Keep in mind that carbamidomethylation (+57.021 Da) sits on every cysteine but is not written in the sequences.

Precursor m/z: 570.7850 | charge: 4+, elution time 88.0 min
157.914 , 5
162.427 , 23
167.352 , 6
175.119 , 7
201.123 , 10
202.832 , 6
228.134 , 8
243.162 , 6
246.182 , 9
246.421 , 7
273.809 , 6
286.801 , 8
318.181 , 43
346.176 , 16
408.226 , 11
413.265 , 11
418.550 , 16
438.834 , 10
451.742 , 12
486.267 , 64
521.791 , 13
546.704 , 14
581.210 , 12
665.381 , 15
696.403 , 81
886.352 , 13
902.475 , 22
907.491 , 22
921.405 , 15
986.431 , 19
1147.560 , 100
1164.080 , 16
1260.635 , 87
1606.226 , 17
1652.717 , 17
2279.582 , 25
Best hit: NNVHINDNVLNMSHEFGVVK
Reliability: fairly high
Mods: none
Formula: C98H154N30O31S
Theoretical neutral mass: 2279.1117 Da
Intensity explained: 33%
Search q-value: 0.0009
Labelled peaks:
ion	m/z
y2	246.18
y7++	408.23
y8++	451.74
y8	902.48
b8	921.41
y10	1147.56
y11	1260.64

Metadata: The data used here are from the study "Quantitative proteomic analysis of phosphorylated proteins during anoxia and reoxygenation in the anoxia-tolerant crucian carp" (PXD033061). This sample is of Carassius carassius origin. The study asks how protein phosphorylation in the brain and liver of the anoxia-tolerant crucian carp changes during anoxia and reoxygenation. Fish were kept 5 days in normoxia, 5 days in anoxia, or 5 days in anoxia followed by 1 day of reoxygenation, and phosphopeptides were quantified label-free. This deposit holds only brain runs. Sample details: material: brain; extract: phosphopeptides (TiO2 enrichment). The digest was prepared with trypsin. The mass spectrometer was Q Exactive.